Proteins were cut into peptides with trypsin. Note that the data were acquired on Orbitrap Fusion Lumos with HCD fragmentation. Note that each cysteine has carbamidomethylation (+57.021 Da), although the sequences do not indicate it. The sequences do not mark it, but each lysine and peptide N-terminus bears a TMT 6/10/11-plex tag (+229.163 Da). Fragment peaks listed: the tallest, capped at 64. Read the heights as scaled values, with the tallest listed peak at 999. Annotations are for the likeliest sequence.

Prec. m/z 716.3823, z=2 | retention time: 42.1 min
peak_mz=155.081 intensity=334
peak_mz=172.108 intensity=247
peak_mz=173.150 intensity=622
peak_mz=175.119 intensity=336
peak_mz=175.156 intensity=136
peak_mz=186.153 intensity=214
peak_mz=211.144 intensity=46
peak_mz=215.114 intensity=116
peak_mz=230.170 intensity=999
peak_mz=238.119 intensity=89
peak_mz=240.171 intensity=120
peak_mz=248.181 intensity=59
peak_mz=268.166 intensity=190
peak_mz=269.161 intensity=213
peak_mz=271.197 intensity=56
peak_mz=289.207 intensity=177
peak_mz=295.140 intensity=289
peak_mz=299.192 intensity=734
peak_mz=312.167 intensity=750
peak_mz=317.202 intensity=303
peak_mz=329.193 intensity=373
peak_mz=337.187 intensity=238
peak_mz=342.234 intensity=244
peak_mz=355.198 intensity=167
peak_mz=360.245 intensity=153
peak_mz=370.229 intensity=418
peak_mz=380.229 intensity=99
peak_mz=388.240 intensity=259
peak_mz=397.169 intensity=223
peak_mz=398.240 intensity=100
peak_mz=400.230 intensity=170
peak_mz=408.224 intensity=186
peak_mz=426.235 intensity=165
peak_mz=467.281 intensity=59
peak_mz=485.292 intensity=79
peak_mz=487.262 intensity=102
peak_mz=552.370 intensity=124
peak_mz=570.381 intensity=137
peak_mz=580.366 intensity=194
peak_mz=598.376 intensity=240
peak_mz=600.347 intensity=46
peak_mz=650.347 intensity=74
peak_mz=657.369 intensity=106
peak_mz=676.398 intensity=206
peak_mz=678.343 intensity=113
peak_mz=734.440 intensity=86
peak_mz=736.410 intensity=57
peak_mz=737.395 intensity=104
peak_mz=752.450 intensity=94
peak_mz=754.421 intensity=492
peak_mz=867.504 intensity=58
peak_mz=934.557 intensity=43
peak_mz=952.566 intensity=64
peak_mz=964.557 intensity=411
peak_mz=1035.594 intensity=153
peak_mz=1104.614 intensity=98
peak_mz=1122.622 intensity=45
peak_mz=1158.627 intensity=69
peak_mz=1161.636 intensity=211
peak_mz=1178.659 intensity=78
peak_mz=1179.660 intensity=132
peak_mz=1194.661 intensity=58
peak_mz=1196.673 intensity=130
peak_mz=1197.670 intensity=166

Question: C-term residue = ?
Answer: The residue is arginine (R).

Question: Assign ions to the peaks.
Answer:
  175.119 y1 +R
  329.193 y3 +PG
  400.230 y4 +A
  487.262 y5 +S
  600.347 y6 +L
  657.369 y7 +G
  754.421 y8 +P
  867.504 y9 +L
  964.557 y10 +P
  1035.594 y11 +A
  397.169 b1 +S[Phospho]
  678.343 b4 +APL
  215.114 y2-17
  312.167 y3-17
  736.410 y8-18
  737.395 y8-17
  370.229 b2-98
  467.281 b3-98
  580.366 b4-98
  734.440 b6-98
  934.557 b8-98
  650.347 a4
  268.166 internal-LPG
  355.198 internal-PGLS
  426.235 internal-PGLSA
  230.170 tag ion

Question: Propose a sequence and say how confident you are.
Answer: S[Phospho]APLPGLSAPGR (very strong)